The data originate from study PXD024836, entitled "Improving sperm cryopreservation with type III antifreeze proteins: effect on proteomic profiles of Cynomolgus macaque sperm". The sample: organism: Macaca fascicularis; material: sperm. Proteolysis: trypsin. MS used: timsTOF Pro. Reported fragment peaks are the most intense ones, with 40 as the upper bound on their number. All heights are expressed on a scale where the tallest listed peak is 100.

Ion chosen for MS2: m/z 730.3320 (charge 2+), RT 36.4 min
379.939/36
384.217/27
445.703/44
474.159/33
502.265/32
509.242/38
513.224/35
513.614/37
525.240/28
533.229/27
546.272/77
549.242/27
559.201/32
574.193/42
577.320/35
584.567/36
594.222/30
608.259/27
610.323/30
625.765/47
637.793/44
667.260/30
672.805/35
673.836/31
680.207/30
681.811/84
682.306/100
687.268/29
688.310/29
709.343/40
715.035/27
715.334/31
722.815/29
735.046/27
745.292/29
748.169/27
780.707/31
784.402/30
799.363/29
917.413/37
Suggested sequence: PPYNAQQDYHAR
Confidence: 50%
Not ruled out: n/a
Observed mass: 1458.649 Da
Peak labels: {"525.240": "b5-18", "546.272": "y4", "672.805": "y11-18^2+", "681.811": "y11^2+", "799.363": "b7", "917.413": "y7"}